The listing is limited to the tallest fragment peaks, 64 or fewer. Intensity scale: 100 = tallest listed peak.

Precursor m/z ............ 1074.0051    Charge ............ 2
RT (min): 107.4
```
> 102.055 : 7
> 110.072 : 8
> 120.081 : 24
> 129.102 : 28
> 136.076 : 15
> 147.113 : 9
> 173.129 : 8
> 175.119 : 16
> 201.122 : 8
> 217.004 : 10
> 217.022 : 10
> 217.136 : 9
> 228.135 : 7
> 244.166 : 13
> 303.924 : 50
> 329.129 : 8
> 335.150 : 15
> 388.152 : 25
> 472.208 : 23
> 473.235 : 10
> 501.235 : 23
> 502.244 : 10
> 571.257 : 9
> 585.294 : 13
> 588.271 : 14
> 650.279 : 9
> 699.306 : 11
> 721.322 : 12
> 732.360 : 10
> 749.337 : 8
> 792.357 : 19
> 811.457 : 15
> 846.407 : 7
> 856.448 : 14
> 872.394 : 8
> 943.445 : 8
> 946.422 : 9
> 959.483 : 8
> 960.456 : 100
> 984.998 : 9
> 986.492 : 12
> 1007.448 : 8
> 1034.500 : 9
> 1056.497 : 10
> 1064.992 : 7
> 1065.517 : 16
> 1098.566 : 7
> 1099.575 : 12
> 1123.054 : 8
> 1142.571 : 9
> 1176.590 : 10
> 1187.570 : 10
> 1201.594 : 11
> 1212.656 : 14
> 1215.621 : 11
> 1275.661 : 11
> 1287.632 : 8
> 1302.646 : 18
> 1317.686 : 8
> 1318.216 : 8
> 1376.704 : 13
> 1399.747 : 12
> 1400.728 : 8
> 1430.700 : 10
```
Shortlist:
- [-17.0265]-QFELSEQTQLPMFLHC[+57.0215]R (very strong)
Molecular formula: C95H143N25O28S2
Mass error: -0.9 ppm
Explained intensity: 44%
Bonds covered: 12 of 16
Source protein: Deoxyribonuclease TATDN1 (Tatdn1, Q6P8M1)
Location: 135-151
Organism: Mus musculus
Neutral mass: 2145.996 Da
Fragment annotation:
- 102.055: imm E
- 110.072: imm H
- 120.081: imm F
- 173.129: int. LS-CO
- 175.119: y1
- 201.122: int. LS
- 335.150: y2
- 388.152: b3
- 472.208: y3
- 501.235: b4
- 585.294: y4
- 588.271: b5
- 699.306: b6-H2O
- 732.360: y5
- 946.422: b8
- 960.456: y7
- 1056.497: y8-NH3
- 1064.992: p-H2O++
- 1187.570: b10
- 1201.594: y9
- 1302.646: y10
- 1430.700: y11

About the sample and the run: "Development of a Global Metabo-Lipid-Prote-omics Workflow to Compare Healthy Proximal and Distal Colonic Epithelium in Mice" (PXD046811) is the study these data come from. The sample was prepared from Mus musculus. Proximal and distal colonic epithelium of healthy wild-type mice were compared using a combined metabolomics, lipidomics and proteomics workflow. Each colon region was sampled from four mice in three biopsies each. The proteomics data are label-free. Experimental condition: genotype: wild type; health: healthy. Protease: trypsin. Recorded with HCD fragmentation (instrument: Q Exactive HF-X).